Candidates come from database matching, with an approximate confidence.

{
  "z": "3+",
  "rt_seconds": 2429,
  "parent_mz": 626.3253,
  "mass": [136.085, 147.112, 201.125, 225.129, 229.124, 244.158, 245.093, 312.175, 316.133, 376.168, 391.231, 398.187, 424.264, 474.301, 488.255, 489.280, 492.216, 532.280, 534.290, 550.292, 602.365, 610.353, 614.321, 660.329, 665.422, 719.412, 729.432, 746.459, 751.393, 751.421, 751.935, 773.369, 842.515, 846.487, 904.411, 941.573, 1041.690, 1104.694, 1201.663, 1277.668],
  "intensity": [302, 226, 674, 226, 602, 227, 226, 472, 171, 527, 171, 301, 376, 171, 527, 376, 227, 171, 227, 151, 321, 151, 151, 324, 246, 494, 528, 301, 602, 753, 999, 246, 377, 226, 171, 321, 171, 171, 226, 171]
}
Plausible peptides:
- DLM[+15.9949]PAGGDYVLKLPM[+15.9949]PK, probability 0.99
Elemental formula: C84H137N19O25S2 | Calculated monoisotopic mass: 1875.9474 Da | Mass error: +3.5 ppm | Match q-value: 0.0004 | Observed mass: 1875.954 Da
Fragment ions:
y1 +K	147.112
y2 +P	244.158
y4 +PM[+15.9949]	488.255
y6 +KL	729.432
y7 +L	842.515
y8 +V	941.573
y10++ +DY	610.353
y14++	751.421
y15+++ +M[+15.9949]	550.292
b2 +DL	229.124
b3 +M[+15.9949]	376.168
y10-H2O	1201.663
y14-CH4SO++	719.412
a2	201.125
int(M[+15.9949]PA)	316.133
y14++ M+1	751.935

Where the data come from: The study's record names Arabidopsis thaliana and Zea mays. The digestion used trypsin. Instrument used: TripleTOF 5600.